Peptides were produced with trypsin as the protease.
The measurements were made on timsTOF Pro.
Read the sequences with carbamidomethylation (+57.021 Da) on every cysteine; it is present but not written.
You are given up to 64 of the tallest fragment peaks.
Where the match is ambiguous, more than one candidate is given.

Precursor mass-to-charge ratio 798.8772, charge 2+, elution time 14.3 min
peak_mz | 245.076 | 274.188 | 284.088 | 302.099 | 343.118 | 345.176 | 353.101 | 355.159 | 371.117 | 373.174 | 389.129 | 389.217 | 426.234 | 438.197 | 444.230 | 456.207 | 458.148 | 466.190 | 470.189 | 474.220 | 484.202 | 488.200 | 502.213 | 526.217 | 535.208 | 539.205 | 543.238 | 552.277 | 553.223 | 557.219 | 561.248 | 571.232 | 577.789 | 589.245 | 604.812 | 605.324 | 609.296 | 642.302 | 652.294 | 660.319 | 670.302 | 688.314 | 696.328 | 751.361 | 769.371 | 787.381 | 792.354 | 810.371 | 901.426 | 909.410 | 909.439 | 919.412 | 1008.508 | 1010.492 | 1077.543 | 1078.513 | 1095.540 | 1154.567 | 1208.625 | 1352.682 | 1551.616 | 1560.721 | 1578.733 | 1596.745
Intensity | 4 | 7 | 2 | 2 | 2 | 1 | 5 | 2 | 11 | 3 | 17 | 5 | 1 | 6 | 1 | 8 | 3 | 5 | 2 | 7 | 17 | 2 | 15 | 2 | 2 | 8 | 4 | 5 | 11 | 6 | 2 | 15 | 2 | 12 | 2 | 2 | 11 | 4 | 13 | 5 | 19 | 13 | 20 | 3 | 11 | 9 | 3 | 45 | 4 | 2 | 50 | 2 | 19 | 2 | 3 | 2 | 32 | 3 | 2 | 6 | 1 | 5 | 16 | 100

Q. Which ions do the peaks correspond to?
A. y2 +VR 274.188 | y3 +D 389.217 | y4 +Y 552.277 | y5 +G 609.296 | y6 +S 696.328 | y7 +N 810.371 | y8 +V 909.439 | y9 +V 1008.508 | y10 +S 1095.540 | y11 +I 1208.625 | y11^2 604.812 | y13 +GS 1352.682 | b2 +ED 245.076 | b3 +G 302.099 | b4 +S 389.129 | b5 +I 502.213 | b6 +S 589.245 | b7 +V 688.314 | b8 +V 787.381 | b9 +N 901.426 | y10-17 1078.513 | b3-18 284.088 | b4-18 371.117 | b5-18 484.202 | b6-18 571.232 | b7-18 670.302 | b8-18 769.371 | a5 474.220 | a6 561.248 | a7 660.319 | precursor 1596.745 | int GSIS 345.176

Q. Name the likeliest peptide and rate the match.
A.
1) EDGSISVVNSGYDVR [high]

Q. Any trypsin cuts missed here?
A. Count: 0.

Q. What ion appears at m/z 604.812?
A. m/z 604.812 is assigned as y11^2, that is, the last 11 residues (ISVVNSGYDVR), charge 2+.

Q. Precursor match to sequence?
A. The calculated value is m/z 798.8786, and the resulting error is -1.8 ppm.

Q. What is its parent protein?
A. Lipocalin family protein (Amuc_1177, B2URB7), residues 59 to 73.